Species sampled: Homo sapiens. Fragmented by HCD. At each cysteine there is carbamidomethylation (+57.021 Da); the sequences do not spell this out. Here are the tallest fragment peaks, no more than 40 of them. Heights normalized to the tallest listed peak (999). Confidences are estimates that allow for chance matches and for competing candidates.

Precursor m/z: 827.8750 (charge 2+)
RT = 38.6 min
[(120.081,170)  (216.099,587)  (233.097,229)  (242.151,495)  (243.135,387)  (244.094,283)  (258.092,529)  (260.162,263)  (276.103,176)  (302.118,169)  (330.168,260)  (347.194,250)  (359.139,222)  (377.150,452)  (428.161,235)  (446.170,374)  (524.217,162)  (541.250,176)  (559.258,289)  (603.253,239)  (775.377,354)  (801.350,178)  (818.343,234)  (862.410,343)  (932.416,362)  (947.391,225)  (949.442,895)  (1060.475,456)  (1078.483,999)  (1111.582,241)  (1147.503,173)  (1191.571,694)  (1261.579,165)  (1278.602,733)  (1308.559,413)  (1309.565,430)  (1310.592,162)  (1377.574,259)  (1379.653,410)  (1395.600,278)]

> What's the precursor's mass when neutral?
1653.735 Da, obtained as 2 × (m/z − 1.00728).

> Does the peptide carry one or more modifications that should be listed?
No modification to report.

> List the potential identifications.
GSMTSLESSHSGFSQL (confidence 99%)

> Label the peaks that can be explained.
Imm-F = 120.08 | int. SQ = 216.10 | int. MT = 233.10 | y(2)-H2O = 242.15 | y(2)-NH3 = 243.14 | b(3)-H2O = 258.09 | y(2) = 260.16 | b(3) = 276.10 | y(3)-NH3 = 330.17 | y(3) = 347.19 | b(4)-H2O = 359.14 | b(4) = 377.15 | b(5)-H2O = 446.17 | b(6)-H2O = 559.26 | y(7) = 775.38 | y(8) = 862.41 | y(9)-NH3 = 932.42 | y(9) = 949.44 | y(10)-H2O = 1060.48 | y(10) = 1078.48 | y(11) = 1191.57 | y(12)-NH3 = 1261.58 | y(12) = 1278.60 | b(13) = 1308.56 | b(13) isotope = 1309.57 | b(14)-H2O = 1377.57 | y(13) = 1379.65 | b(14) = 1395.60

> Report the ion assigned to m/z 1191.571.
That peak, m/z 1191.571, is y(11): the last 11 residues (LESSHSGFSQL), charge 1+.

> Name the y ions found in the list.
y2, y3, y7, y8, y9, y10, y11, y12 and y13.